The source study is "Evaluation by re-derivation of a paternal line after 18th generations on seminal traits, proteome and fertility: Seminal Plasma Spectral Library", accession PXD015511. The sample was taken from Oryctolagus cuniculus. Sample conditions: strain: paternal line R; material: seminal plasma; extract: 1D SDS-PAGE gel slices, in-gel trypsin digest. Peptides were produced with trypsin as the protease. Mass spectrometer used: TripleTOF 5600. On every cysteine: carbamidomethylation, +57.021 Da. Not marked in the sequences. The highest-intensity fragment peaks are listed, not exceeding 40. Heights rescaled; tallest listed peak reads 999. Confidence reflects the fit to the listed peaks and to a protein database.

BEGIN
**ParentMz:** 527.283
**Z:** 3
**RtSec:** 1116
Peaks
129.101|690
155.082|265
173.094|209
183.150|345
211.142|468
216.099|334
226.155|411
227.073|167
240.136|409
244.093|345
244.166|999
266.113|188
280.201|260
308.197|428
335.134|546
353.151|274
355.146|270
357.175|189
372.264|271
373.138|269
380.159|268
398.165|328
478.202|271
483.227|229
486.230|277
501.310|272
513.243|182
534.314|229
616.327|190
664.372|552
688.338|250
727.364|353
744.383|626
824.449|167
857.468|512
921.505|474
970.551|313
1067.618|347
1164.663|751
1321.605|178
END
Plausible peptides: {"EATNPPIIQDEKPK": "99%"}
Calculated mass: 1578.8253 Da | Share of listed intensity explained: 52% | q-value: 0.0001 | From protein: Protein disulfide-isomerase (PDIA3, B7NZF1) | Order taken from the database: E1-N4, P13-K14
Peak identities: 244.166 = y2 | 372.264 = y3 | 501.310 = y4 | 616.327 = y5 | 744.383 = y6 | 857.468 = y7 | 970.551 = y8 | 1067.618 = y9 | 534.314 = y9++ | 1164.663 = y10 | 129.101 = y1-H2O | 226.155 = y2-H2O | 727.364 = y6-NH3 | 398.165 = b4-H2O | 173.094 = a2 | 308.197 = internal PPI | 357.175 = internal IQD | 373.138 = internal QDE